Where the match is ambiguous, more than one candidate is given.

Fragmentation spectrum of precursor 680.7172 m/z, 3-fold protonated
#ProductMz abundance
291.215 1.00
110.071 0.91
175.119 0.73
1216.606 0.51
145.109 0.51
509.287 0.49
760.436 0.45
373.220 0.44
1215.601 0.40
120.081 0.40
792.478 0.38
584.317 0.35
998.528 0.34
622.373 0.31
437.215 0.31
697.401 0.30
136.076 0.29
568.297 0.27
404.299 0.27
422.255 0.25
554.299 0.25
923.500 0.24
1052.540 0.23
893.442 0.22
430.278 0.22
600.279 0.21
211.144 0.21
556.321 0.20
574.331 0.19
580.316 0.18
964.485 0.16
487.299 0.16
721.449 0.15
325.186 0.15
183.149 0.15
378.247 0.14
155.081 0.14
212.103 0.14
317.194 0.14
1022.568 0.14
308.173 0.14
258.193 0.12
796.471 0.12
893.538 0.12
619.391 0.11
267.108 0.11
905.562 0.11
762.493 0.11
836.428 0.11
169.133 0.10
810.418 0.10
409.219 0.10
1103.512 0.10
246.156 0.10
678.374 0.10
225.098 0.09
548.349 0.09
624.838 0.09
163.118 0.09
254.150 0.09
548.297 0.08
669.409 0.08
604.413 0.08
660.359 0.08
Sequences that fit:
* [iTRAQ4plex]-IDPNIVSDHLAVISMK[iTRAQ4plex] | 99%
Chemical formula: C85[13C]6H154N22[15N]2O26S | Theoretical neutral mass: 2039.1329 Da | Precursor mass error: -1.5 ppm | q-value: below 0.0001 | From protein: Fibrous sheath-interacting protein 2 (Fsip2, A2ARZ3) | Residues whose order the peaks leave open: P3-N4, S7-D8
Explained peaks:
110.071	imm(H)
145.109	tag ion
258.193	b1
291.215	y1
325.186	int PNI
373.220	b2
422.255	y2
437.215	int DHLA
509.287	y3
556.321	a4
568.297	b9++
584.317	b4
622.373	y4
624.838	b10++
660.359	b11++
669.409	a5
697.401	b5
792.478	y6
796.471	b6
905.562	y7
998.528	b8

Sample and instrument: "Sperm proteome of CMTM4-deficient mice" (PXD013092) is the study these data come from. organism=Mus musculus. The sample: material: sperm; itraq mix: Cmtm4 knockout and wild type. Protease: trypsin. MS instrument: Q Exactive.